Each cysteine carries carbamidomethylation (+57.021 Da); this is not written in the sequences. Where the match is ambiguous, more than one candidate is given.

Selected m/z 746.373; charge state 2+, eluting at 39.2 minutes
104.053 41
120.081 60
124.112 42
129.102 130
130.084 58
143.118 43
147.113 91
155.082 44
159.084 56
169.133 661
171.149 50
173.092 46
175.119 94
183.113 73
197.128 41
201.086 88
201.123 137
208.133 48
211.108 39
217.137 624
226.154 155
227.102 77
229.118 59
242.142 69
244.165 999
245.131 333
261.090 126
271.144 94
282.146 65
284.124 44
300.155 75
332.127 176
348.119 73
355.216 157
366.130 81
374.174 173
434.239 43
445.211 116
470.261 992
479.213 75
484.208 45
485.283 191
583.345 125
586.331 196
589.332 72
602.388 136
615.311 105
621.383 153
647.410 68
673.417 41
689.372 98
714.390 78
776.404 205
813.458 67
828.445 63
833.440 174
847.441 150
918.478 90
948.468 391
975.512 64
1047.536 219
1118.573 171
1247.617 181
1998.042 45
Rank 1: LMEAVDSYIPEPK
ID confidence: 0.99
Could also be: none found
Mods: none | Chemical formula: C67H106N14O22S | Explained intensity: 62% | Measured neutral mass: 1490.731 Da
Assigned peaks:
* 104.053 = imm M
* 129.102 = y1-H2O
* 130.084 = y1-NH3
* 147.113 = y1
* 173.092 = internal EA-CO
* 201.086 = internal EA
* 217.137 = a2
* 226.154 = y2-H2O
* 227.102 = internal PE
* 244.165 = y2
* 245.131 = b2
* 261.090 = internal ME
* 282.146 = internal EAV-H2O
* 300.155 = internal EAV
* 332.127 = internal MEA
* 348.119 = internal DSY-H2O
* 366.130 = internal DSY
* 374.174 = b3
* 445.211 = b4
* 470.261 = y4
* 479.213 = internal DSYI
* 583.345 = y5
* 615.311 = y11-H2O^2+
* 833.440 = y7
* 948.468 = y8
* 1047.536 = y9
* 1118.573 = y10
* 1247.617 = y11

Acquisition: The sample: organism: Physcomitrella patens. The protein sample was treated with trypsin for digestion. Spectrometer: Q Exactive.